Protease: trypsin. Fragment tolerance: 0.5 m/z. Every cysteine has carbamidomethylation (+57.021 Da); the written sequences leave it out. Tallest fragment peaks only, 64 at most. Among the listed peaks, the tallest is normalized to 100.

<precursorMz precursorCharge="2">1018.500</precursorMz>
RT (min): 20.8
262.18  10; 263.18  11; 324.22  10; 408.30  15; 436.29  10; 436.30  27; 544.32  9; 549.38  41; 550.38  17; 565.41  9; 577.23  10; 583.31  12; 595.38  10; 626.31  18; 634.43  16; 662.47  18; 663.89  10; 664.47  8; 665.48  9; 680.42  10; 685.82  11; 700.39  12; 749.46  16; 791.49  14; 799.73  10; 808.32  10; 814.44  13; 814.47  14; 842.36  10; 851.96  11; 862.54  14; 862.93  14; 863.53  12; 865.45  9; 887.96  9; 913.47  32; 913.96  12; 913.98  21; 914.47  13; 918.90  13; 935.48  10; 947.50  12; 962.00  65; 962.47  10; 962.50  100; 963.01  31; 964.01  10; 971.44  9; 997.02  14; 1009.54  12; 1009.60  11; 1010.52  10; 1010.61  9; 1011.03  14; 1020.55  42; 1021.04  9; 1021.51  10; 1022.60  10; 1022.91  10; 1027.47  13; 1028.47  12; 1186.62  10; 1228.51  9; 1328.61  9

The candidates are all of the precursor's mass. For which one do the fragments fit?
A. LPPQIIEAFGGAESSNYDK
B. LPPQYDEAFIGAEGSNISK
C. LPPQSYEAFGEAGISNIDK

Answer: A
Count of matched b and y ions: 12 for A, 5 for B and 4 for C.

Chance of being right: 0.99
Fragment matches: [(262.18, "y2"), (408.30, "a4"), (436.30, "b4"), (549.38, "b5"), (550.38, "b5 13C"), (626.31, "y5"), (634.43, "a6"), (662.47, "b6"), (791.49, "b7"), (842.36, "y7"), (862.54, "b8"), (913.47, "y8"), (962.00, "y18^2+"), (1027.47, "y10"), (1228.51, "y12-NH3")]